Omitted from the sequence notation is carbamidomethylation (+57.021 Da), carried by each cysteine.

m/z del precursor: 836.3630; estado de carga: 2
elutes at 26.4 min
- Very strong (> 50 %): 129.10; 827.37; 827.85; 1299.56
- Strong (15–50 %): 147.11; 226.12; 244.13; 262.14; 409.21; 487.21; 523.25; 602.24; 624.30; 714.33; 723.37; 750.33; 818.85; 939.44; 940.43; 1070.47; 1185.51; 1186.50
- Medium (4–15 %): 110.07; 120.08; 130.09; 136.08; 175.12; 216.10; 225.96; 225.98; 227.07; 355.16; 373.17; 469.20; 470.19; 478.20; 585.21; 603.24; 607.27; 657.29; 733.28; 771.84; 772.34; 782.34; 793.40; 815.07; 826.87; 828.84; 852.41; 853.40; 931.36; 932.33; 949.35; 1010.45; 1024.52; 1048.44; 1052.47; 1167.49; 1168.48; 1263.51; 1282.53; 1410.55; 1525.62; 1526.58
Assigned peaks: y1 +K 147.11; y2 +D 262.14; y3 +F 409.21; y4 +N 523.25; y5 +T 624.30; y6 +V 723.37; y7 +E 852.41; y8 +S 939.44; y9 +M 1070.47; y10 +D 1185.51; y11 +N 1299.56; y12(2+) +K 714.33; y13(2+) +D 771.84; b3 +(+42.01)-SDK 373.17; b4 +N 487.21; b5 +D 602.24; b6 +M 733.28; b8 +SE 949.35; b9 +V 1048.44; b11 +TN 1263.51; b13 +FD 1525.62; y1-H2O 129.10; y1-NH3 130.09; y2-H2O 244.13; y5-NH3 607.27; y9-H2O 1052.47; y10-H2O 1167.49; y10-NH3 1168.48; y11-NH3 1282.53; b2-H2O 227.07; b3-H2O 355.16; b4-H2O 469.20; b4-NH3 470.19; b5-NH3 585.21; b8-H2O 931.36; b8-NH3 932.33; precursor-H2O(2+) 827.37; precursor-NH3(2+) 827.85; int TN 216.10; int TNFD 478.20; immonium F 120.08; y13(2+) 13C 772.34
Peptide matches:
1. (+42.01)-SDKNDMSEVTNFDK [99%]
Monoisotopic mass: 1670.7094 Da | Explained intensity: 80% | Bonds covered: 13 of 13 | Order not fixed by the main ion series: none

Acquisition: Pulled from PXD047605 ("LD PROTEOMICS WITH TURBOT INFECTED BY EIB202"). Organism of origin: Scophthalmus maximus. Turbot were injected intraperitoneally with PBS, live Edwardsiella piscicida EIB202, or inactivated EIB202 to test how immune stimulation changes the liver lipid droplet proteome. Liver lipid droplets were isolated 48 hours after injection and analysed by label-free quantitative proteomics. The sample: material: liver lipid droplets; time: 48 hours post-injection; treatment: PBS injection (control). The digestion used trypsin. The measurements used Q Exactive HF as the mass spectrometer and HCD for fragmentation.